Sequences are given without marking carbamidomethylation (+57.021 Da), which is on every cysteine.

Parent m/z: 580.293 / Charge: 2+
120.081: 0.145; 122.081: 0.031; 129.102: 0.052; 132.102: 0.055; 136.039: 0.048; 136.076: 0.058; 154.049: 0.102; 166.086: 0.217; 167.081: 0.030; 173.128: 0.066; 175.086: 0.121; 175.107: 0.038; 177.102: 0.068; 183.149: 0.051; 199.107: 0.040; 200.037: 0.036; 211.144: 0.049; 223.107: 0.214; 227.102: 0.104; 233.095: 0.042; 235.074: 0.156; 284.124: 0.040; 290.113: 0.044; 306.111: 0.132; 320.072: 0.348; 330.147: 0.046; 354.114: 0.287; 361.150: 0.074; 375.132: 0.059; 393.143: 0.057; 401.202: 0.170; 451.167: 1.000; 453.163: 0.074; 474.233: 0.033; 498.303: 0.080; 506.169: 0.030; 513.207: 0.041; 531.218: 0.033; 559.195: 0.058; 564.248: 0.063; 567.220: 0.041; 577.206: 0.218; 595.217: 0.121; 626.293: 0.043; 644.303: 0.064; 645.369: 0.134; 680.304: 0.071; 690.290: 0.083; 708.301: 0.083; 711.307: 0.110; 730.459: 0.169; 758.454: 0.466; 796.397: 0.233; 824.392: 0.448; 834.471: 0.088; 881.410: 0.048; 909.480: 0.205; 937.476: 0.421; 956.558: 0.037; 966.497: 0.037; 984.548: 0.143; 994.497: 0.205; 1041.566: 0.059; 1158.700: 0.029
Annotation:
ion	m/z
Imm-F	120.081
Imm-Y	136.076
y1	166.086
y2	223.107
b5	711.307
a6	796.397
b6	824.392
a7	909.480
b7	937.476
a8	966.497
b8	994.497
Proposed sequence: YDREFLLGF (confident, 99%)
Elemental formula: C56H78N12O15
Calculated mass: 1158.5710 Da
Bonds covered: 4 of 8
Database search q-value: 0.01
From protein: Eukaryotic translation initiation factor 4 gamma 1 (EIF4G1, Q04637)
Location: 612-620
Precursor neutral mass: 1158.571 Da
Order not fixed by the main ion series: Y1-F5

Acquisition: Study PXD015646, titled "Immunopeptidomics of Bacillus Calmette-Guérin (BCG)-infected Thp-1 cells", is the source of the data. Experimental condition: organism: Homo sapiens infected with Mycobacterium bovis BCG; strain: THP-1; material: macrophage-like cells (PMA-differentiated); treatment: infection with BCG-GFP; extract: HLA class I-bound peptides (W6/32 immunoprecipitation); fraction: pooled even HPLC fractions. Was there a digestion step? No, the peptides were measured without protease treatment. Acquisition was done on Orbitrap Fusion Lumos.